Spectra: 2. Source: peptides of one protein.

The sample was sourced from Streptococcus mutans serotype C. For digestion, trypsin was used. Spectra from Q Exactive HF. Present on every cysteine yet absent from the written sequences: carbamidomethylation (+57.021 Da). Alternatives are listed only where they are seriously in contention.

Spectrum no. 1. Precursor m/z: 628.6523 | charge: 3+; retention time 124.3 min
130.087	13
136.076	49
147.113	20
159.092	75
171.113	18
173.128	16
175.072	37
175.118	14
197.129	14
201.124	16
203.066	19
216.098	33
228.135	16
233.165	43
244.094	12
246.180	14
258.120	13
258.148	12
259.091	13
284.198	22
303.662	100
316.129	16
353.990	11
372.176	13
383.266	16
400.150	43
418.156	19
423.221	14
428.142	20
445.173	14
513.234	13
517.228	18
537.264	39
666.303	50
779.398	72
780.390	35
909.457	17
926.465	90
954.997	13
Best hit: DSSQVQLSIFLENFEK
Confidence: confident, 99%
Assignments: y1 147.11, y3 423.22, y4 537.26, y5 666.30, y6 779.40, y7 926.47, b2 203.07, b4 418.16, b5 517.23, y1-NH3 130.09, y2-H2O 258.15, b4-H2O 400.15, a2 175.07, int(LS-CO) 173.13, int(LS) 201.12, int(SQ) 216.10, int(QV) 228.14, int(EN) 244.09

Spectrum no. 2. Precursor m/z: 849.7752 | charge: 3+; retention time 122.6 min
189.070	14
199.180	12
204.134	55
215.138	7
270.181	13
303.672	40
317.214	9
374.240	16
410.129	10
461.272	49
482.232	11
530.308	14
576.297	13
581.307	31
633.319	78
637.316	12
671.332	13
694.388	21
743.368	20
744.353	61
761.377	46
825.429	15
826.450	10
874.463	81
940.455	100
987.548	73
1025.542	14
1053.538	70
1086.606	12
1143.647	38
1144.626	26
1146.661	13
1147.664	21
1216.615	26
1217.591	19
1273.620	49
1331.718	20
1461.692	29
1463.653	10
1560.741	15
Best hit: TSVHGVLMDIYGMGVLIQGDSGIGK
Confidence: probable, 90%
Assignments: y2 204.13, y3 317.21, y4 374.24, y5 461.27, y6 576.30, y7 633.32, y8 761.38, y9 874.46, y10 987.55, y11 1086.61, y12 1143.65, b5 482.23, b6 581.31, b7 694.39, b8 825.43, b9 940.46, b10 1053.54, b12 1273.62, b12²⁺ 637.32, b14 1461.69, b15 1560.74, y8-H2O 743.37, y8-NH3 744.35, a10 1025.54, int(GM) 189.07, int(GVL) 270.18

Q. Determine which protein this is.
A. HPr kinase/phosphorylase (hprK, Q9ZA56).

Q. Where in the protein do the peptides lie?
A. TSVHGVLMDIYGMGVLIQGDSGIGK (135-159), DSSQVQLSIFLENFEK (222-237).

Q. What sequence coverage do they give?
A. 41/311 residues (13%).